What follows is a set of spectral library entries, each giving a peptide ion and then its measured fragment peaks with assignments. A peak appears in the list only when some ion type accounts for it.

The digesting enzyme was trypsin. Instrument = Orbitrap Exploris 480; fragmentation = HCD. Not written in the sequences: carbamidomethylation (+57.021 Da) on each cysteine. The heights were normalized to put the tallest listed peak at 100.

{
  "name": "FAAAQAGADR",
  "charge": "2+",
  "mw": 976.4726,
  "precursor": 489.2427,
  "moz": [120.081, 175.119, 191.120, 219.112, 418.203, 617.300, 688.336, 759.372, 830.401],
  "I": [100, 49, 31, 41, 18, 18, 20, 37, 14],
  "annotation": ["Imm-F", "y1", "a2", "b2", "y4", "b7", "b8", "y8", "y9"]
}
Match probability: 99%